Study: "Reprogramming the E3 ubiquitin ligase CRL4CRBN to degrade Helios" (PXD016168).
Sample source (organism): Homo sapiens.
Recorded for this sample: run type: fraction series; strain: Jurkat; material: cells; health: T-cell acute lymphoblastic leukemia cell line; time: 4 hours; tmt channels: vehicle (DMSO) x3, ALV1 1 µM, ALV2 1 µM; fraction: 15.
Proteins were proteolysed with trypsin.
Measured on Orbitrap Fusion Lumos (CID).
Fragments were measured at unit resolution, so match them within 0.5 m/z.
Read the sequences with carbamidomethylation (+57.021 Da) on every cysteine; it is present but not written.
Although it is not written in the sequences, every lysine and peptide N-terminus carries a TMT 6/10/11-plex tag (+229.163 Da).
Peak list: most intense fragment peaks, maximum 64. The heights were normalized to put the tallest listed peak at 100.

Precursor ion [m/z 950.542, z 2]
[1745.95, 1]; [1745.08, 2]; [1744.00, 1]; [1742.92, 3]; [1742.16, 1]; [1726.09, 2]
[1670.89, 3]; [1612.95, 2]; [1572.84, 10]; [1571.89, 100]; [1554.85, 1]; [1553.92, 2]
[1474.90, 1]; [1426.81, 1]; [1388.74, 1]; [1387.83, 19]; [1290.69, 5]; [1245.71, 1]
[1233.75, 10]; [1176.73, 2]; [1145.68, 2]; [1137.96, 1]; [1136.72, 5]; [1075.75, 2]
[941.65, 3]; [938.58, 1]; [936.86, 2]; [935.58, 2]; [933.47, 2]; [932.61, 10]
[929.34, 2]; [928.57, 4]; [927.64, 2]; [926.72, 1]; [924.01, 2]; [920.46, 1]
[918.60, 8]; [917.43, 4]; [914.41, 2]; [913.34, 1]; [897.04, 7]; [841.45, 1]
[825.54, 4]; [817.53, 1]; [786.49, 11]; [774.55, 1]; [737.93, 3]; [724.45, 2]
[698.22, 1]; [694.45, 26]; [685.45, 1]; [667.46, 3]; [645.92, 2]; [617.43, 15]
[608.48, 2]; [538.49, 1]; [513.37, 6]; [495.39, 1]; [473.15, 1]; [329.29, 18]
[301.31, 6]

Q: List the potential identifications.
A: VPSPGPPTLTSYSVLR - confident, 99%

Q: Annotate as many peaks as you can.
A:
1571.89: y15
694.45: y13^2+
1387.83: y13
329.29: b1
617.43: y11^2+
786.49: y15^2+
1233.75: y11
1572.84: y15 M+1
513.37: b3
301.31: a1
1290.69: y12
1136.72: y10
825.54: y7
941.65: precursor-H2O^2+
667.46: b5
737.93: y14^2+
1553.92: y15-H2O
1726.09: b15
645.92: y12^2+
608.48: y11-H2O^2+
1612.95: b14
724.45: y6
1176.73: b10
1426.81: b12
1388.74: y13 M+1
495.39: b3-H2O

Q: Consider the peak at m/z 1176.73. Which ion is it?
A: m/z 1176.73 = b10; the first 10 residues (VPSPGPPTLT), charge 1+.

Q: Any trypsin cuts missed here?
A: No missed cleavages.

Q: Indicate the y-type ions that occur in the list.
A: y6, y7, y10, y11, y12, y13, y14 and y15.

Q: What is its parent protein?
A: Tastin (TROAP, Q12815), residues 332 to 347.